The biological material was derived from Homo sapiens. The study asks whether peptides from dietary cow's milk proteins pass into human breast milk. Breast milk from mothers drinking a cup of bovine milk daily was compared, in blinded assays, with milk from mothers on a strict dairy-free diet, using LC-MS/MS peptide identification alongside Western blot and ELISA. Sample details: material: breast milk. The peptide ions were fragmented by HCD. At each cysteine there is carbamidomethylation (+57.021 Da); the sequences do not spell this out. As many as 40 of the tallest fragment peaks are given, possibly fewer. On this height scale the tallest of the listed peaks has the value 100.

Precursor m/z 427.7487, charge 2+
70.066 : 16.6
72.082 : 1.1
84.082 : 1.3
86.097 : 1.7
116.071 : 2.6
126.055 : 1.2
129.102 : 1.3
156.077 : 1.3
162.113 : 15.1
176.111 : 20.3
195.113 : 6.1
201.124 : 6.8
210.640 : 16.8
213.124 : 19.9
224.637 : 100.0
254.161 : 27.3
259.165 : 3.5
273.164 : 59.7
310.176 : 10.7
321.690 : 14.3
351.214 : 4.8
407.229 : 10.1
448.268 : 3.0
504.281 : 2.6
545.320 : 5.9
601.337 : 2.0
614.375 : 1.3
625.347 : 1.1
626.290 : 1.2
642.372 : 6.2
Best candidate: PRPPPPPP (60%); RPPPPPPP (30%)
More than one sequence is compatible with the scan.
Fragment ions for the leading candidate: y1 = 116.071, y2 = 213.124, y3 = 310.176, y4 = 407.229, y5 = 504.281, y6 = 601.337, b2 = 254.161, b3 = 351.214, b4 = 448.268, b4²⁺ = 224.637, b5 = 545.320, b5²⁺ = 273.164, b6 = 642.372, b6²⁺ = 321.690, y2-H2O = 195.113, b6-NH3 = 625.347, a6 = 614.375, immonium P = 70.066